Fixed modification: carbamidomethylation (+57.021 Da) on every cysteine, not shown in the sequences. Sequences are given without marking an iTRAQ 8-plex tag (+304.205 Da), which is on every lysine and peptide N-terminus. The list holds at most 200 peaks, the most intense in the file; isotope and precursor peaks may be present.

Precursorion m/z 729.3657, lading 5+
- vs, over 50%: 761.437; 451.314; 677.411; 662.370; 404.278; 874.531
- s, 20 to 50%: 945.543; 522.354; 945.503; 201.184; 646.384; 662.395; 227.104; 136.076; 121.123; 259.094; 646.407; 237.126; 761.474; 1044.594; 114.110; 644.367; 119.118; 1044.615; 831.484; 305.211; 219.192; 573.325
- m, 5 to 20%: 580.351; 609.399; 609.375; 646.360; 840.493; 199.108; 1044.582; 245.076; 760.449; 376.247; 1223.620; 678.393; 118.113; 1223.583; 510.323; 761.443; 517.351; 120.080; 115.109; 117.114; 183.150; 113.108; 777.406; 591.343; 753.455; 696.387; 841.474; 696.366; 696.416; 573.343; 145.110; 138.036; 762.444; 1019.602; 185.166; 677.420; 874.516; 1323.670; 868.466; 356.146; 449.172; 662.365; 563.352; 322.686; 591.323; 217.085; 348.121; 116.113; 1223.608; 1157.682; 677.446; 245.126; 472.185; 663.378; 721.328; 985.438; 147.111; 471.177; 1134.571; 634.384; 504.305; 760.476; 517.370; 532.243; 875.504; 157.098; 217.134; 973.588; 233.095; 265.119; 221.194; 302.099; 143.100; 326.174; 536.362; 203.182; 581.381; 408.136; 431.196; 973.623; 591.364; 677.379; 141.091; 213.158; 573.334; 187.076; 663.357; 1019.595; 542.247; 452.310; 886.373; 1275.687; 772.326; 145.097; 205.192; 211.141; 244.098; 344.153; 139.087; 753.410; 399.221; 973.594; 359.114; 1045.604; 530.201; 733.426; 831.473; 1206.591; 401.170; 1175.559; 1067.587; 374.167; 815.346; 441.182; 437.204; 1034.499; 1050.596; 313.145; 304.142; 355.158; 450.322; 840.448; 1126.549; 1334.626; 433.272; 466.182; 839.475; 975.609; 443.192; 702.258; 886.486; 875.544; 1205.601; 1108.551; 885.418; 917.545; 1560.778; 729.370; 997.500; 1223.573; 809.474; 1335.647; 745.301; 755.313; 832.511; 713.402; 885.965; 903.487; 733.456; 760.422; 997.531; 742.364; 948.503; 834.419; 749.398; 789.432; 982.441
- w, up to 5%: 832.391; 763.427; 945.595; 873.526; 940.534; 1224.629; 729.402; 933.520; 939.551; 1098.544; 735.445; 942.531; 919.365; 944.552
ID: AGASAVLVADDIDENLITMDTPEEDGSSAK
Reliability: very strong
PTMs: only the fixed ones | Elemental formula: C139[13C]14H252N38[15N]2O59S | Monoisotopic mass: 3641.8079 Da | Matched intensity: 31% | Cleavages seen: 18 of 29 | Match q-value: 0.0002 | Precursor neutral mass: 3641.792 Da | Order not fixed by the main ion series: D10-T21
Peak labels: [(761.437, "b6"), (451.314, "y1"), (662.370, "b5"), (874.531, "b7"), (522.354, "y2"), (121.123, "tag reporter"), (114.110, "tag reporter"), (644.367, "b5-H2O"), (119.118, "tag reporter"), (1044.615, "b9"), (305.211, "whole tag"), (573.325, "b4-H2O"), (609.399, "y3"), (376.247, "b1"), (678.393, "y4-H2O"), (118.113, "tag reporter"), (115.109, "tag reporter"), (117.114, "tag reporter"), (113.108, "tag reporter"), (591.343, "b4"), (753.455, "y5"), (696.416, "y4"), (762.444, "b6+i"), (868.466, "y6"), (356.146, "internal-PEE"), (348.121, "internal-TMD"), (116.113, "tag reporter"), (1223.608, "y9"), (663.378, "b5+i"), (504.305, "b3"), (973.588, "b8"), (302.099, "internal-ADD"), (591.364, "y3-H2O"), (399.221, "internal-LVAD"), (1206.591, "y9-NH3"), (1126.549, "y8"), (433.272, "b2"), (1205.601, "y9-H2O"), (1108.551, "y8-H2O"), (729.370, "parent(5+)"), (997.500, "y7"), (945.595, "a8")]

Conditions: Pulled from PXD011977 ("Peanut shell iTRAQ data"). The biological material was derived from Arachis hypogaea. Sample details: run type: fraction series; material: shell; extract: high-pH reversed-phase peptide fraction; itraq channels: mixed treatment conditions. The digesting enzyme was trypsin. Mass spectrometer used: TripleTOF 5600.